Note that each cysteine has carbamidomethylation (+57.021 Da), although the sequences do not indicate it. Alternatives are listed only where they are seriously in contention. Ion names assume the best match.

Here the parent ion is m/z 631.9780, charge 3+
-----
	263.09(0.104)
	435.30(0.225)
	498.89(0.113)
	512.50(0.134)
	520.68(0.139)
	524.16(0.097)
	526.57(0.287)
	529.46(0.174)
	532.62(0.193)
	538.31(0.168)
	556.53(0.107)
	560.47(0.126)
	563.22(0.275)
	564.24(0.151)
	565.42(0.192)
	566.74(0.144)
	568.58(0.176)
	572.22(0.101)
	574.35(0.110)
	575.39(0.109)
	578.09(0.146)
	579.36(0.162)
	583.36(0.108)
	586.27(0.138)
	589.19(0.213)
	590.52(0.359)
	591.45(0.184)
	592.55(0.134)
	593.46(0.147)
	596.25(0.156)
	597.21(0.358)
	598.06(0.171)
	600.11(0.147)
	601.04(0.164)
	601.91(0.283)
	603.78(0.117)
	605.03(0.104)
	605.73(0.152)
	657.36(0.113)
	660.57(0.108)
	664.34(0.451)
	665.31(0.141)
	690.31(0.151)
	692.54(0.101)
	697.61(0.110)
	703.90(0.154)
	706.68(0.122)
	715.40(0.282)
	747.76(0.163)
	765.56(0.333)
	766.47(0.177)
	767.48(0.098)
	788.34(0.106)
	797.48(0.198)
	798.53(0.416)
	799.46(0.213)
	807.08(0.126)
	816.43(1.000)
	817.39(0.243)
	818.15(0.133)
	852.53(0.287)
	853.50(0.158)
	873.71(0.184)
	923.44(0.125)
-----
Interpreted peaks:
y3 +YSR(+10): 435.30
y4 +Q: 563.22
y5 +T: 664.34
y6 +T: 765.56
y7 +S: 852.53
y8 +A: 923.44
y12++: 715.40
y14++ +TT: 816.43
b2 +FD: 263.09
b10++: 565.42
y5 M+1: 665.31
y6 M+1: 766.47
y7 M+1: 853.50
Possible peptides: {"FDTTCK(+8)PLASTTQYSR(+10)": 0.99}
Molecular formula: C68[13C]12H126N16[15N]6O28S
Theoretical neutral mass: 1892.9057 Da
Matched intensity: 31%
Cleavages seen: 8 of 15
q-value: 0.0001
Organism: Homo sapiens
Neutral mass: 1892.912 Da
Order not fixed by the main ion series: F1-D2, C5-L8, Y14-R16

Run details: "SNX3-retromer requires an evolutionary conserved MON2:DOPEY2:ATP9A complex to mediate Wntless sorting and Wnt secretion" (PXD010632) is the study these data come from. organism=Homo sapiens. The study identifies interaction partners of the retromer-associated sorting nexin SNX3 in human cells to understand how SNX3-retromer sorts the Wnt chaperone Wntless. GFP, GFP-SNX3 and GFP-SNX12 expressing RPE-1 cells were SILAC-labelled, immunoisolated with GFP traps, pooled and analysed together in one multiplexed LC-MS/MS dataset. Experimental condition: strain: RPE-1; material: cell lysate; extract: GFP nanotrap immunoprecipitation; silac channels: GFP (light), GFP-SNX3 (medium), GFP-SNX12 (heavy). The sample was digested using trypsin. Instrument used: LTQ Orbitrap Velos. Fragmentation used: CID. The fragment scans are low resolution (about ±0.5 m/z).